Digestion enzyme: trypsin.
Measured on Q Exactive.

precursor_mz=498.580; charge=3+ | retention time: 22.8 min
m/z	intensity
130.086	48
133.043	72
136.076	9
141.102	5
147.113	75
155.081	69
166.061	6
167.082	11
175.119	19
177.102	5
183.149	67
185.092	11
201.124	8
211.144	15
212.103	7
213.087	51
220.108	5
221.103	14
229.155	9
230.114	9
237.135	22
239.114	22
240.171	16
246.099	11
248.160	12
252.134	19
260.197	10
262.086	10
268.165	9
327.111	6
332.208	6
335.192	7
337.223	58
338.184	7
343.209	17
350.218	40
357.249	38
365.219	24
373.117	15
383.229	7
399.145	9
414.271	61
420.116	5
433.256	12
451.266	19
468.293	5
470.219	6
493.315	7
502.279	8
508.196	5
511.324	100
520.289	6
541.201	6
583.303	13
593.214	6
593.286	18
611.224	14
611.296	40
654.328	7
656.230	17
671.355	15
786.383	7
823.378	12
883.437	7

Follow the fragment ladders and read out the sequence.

Neutral precursor mass: 1492.718 Da, from m/z 498.580 at charge 3+.

y ions, from the C-terminus, starting at water plus a proton (19.018):
y1 147.113: +128.095 = K
y2 260.197: +113.084 = L/I
y3 357.249: +97.052 = P
y4 414.271: +57.022 = G
y5 511.324: +97.053 = P
y6 671.355: +160.031 = C(+57.02)
y7 786.383: +115.028 = D
y8 883.437: +97.054 = P
Between the last y ion and the whole peptide (MH+): 610.29 = an unresolved gap

b fragments, read from the N-terminus, starting with one proton (1.007):
b ion 350.218: +349.211 = an unresolved gap
b ion 451.266: +101.048 = T
b ion 611.296: +160.030 = C(+57.02)
b ion 823.378: +212.082 = a gap that may be D + P (this step gives no order)

The steps fix {349.211}TC[Carbamidomethyl]PDC[Carbamidomethyl]PGPLK, where a mass stands for residues that they leave open. L is written for L/I.

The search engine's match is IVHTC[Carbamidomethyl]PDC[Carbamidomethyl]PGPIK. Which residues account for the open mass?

The gap of 349.211 is IVH, calculated 349.211.
Its calculated mass is 1492.717 Da, and the precursor gives 1492.718.

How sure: 99%
Peak assignments: {"y1-NH3": 130.086, "imm C(cam)": 133.043, "y1": 147.113, "PG internal": 155.081, "PI-CO internal": 183.149, "PD-CO internal": 185.092, "PI internal": 211.144, "PD internal": 213.087, "HT-H2O internal": 221.103, "VH internal": 237.135, "HT internal": 239.114, "PGP internal": 252.134, "y2": 260.197, "TC[Carbamidomethyl] internal": 262.086, "GPI internal": 268.165, "b3-H2O": 332.208, "VHT internal": 338.184, "b3": 350.218, "y3": 357.249, "PGPI internal": 365.219, "C[Carbamidomethyl]PD internal": 373.117, "HTC[Carbamidomethyl] internal": 399.145, "y4": 414.271, "b4-H2O": 433.256, "b4": 451.266, "y5": 511.324, "a5": 583.303, "b5-H2O": 593.286, "b5": 611.296, "y6-NH3": 654.328, "y6": 671.355, "y7": 786.383, "b7": 823.378, "y8": 883.437}